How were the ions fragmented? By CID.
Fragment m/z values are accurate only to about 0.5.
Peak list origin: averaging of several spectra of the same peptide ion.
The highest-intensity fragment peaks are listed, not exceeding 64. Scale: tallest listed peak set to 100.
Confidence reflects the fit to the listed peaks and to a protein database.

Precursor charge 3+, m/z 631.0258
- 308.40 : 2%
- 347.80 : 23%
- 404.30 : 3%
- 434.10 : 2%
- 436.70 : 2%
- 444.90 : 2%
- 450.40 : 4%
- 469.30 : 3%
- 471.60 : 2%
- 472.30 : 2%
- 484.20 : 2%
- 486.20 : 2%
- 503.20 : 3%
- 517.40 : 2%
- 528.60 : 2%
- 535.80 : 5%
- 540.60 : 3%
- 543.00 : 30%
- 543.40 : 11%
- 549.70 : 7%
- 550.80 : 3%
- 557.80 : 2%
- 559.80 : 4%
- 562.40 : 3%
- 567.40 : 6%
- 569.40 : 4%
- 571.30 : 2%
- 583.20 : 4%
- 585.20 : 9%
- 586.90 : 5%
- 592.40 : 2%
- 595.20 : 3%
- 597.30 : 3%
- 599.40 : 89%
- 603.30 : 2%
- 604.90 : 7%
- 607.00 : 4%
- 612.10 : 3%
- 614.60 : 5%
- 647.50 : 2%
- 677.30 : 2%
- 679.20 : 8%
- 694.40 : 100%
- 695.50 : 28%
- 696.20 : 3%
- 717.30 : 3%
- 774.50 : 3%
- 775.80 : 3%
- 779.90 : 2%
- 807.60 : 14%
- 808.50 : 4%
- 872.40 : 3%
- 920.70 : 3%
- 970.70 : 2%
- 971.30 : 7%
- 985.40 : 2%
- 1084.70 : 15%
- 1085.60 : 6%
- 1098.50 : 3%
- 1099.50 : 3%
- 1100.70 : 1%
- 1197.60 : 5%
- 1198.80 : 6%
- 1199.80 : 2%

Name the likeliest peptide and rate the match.
IHFFIVDVLIPFFQR (99%)

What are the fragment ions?
| m/z | ion |
|---|---|
| 450.40 | y3 |
| 597.30 | y4 |
| 694.40 | y5 |
| 347.80 | y5²⁺ |
| 807.60 | y6 |
| 920.70 | y7 |
| 872.40 | b7 |
| 1084.70 | b9 |
| 543.00 | b9²⁺ |
| 599.40 | b10²⁺ |
| 695.50 | y5 isotope |
| 808.50 | y6 isotope |
| 1085.60 | b9 isotope |

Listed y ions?
y3, y4, y5, y6 and y7.